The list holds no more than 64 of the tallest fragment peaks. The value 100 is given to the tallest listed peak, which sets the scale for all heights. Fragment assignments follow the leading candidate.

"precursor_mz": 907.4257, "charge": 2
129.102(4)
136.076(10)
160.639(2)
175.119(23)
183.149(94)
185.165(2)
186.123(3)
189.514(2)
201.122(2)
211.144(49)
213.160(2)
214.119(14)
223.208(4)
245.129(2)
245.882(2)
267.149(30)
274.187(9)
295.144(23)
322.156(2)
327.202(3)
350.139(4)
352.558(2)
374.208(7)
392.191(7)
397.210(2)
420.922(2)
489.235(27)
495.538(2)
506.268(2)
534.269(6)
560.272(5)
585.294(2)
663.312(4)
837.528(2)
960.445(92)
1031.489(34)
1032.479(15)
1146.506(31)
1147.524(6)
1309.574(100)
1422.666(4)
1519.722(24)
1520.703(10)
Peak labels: [(175.119, "y1"), (534.269, "y4"), (663.312, "y5"), (960.445, "y8"), (1031.489, "y9"), (1146.506, "y10"), (1309.574, "y11"), (1422.666, "y12"), (1519.722, "y13"), (295.144, "b2"), (392.191, "b3"), (267.149, "a2"), (183.149, "PI-28 internal"), (211.144, "PI internal"), (245.129, "FP internal"), (374.208, "PIY internal"), (489.235, "PIYD internal"), (560.272, "PIYDA internal"), (136.076, "immonium Y")]
Best match: FFPIYDAPAEEMLDR [99%]
Formula: C84H120N18O25S
Explained intensity: 85%
Backbone bonds with an ion: 9 of 14
From protein: Uncharacterized protein (NVIE_012550, A0A060HIZ1)
Position in protein: 203-217
Organism: Nitrososphaera viennensis
Measured neutral mass: 1812.837 Da
Order not fixed by the main ion series: P8-E10, M12-D14

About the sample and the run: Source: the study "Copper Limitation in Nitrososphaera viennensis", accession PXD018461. This sample is of Nitrososphaera viennensis EN76 origin. Experimental condition: strain: EN76; material: cells; treatment: copper limitation (TETA chelator); time: 13 days; extract: TRIzol protein extract. Digestion enzyme: trypsin. Mass spectrometer: Q Exactive Plus. These are deconvoluted peaks, so an ion of higher charge, the precursor included, can appear at its 1+ m/z.